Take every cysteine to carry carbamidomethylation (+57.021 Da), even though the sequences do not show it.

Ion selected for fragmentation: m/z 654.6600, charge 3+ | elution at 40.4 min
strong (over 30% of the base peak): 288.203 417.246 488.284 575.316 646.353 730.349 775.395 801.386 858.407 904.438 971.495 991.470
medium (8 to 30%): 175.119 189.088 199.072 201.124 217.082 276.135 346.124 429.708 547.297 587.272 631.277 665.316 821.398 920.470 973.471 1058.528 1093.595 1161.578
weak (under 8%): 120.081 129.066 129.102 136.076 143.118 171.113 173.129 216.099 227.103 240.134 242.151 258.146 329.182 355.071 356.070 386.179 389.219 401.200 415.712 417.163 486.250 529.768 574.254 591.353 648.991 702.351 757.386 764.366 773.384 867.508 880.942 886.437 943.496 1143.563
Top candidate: RNN[+0.9840]STGVAGLSEEASAELR
Est. probability: 0.50
Other contenders: RN[+0.9840]NSTGVAGLSEEASAELR, 0.50
Positional isomers that this scan does not fully resolve.
Protein: Sarcoplasmic reticulum histidine-rich calcium-binding protein (HRC, P23327)
Protein positions: 40-58
Organism: Homo sapiens
Measured neutral mass: 1960.958 Da
Labelled peaks for the first candidate: 175.119: y(1), 288.203: y(2), 417.246: y(3), 488.284: y(4), 575.316: y(5), 646.353: y(6), 775.395: y(7), 904.438: y(8), 991.470: y(9), 1161.578: y(11), 386.179: b(3), 574.254: b(5), 631.277: b(6), 730.349: b(7), 801.386: b(8), 401.200: b(8)(2+), 858.407: b(9), 429.708: b(9)(2+), 971.495: b(10), 486.250: b(10)(2+), 1058.528: b(11), 529.768: b(11)(2+), 757.386: y(7)-18, 1143.563: y(11)-18, 702.351: a(7), 943.496: a(10), 129.066: internal-AG, 143.118: internal-VA-28, 171.113: internal-VA, 173.129: internal-LS-28, 189.088: internal-ST, 199.072: internal-SE-18, 201.124: internal-LS, 217.082: internal-SE, 240.134: internal-TGV-18, 242.151: internal-AGL, 258.146: internal-TGV, 329.182: internal-TGVA, 346.124: internal-SEE, 417.163: internal-SEEA

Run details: The sample was obtained from Homo sapiens. Fragmentation = HCD.